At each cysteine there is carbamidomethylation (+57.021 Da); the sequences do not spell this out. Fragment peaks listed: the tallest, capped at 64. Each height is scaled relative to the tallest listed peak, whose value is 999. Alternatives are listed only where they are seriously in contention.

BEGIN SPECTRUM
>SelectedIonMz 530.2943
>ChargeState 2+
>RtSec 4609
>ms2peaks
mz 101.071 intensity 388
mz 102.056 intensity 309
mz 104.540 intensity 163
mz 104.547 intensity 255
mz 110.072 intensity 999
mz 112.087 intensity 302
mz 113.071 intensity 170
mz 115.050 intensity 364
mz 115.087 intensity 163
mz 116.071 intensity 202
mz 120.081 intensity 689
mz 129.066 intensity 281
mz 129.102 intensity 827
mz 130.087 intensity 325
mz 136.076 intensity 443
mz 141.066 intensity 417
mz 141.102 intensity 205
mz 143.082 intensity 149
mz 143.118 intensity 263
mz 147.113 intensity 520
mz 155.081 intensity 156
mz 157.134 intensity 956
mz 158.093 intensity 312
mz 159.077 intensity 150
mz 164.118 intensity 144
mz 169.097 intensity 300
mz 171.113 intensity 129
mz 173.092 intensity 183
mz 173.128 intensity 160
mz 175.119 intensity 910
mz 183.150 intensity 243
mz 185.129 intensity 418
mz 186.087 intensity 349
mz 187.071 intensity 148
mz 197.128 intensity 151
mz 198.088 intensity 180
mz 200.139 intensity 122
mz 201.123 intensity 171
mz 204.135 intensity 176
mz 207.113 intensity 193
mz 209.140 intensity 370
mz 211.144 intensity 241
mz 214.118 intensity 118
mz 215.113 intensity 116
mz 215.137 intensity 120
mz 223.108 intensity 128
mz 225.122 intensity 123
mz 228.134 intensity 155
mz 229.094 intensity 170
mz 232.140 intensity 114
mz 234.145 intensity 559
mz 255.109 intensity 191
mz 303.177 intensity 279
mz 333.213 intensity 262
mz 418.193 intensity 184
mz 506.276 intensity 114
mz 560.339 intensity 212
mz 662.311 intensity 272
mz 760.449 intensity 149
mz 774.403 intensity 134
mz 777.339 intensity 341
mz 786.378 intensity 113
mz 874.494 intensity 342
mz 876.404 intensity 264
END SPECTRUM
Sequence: GGAGGSINLVSK
Match confidence: 0.99
Molecular formula: C44H78N14O16 | Mass error: +1.9 ppm | Matched intensity: 23% | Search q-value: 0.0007 | Source protein: TonB-dependent receptor bfrD (L490_3605, A0ABR4RKP3) | Protein positions: 166-177
Peak labels: y1 147.11; y2 234.15; y3 333.21; y5 560.34; y7 760.45; y9 874.49; b2 115.05; b3 186.09; y1-H2O 129.10; y1-NH3 130.09; a3 158.09

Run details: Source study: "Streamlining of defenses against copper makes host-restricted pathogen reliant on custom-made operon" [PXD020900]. Source organism: Bordetella bronchiseptica. Sample conditions: material: cells; medium: Stainer-Scholte medium. The digesting enzyme was trypsin. The instrument in this experiment was Q Exactive.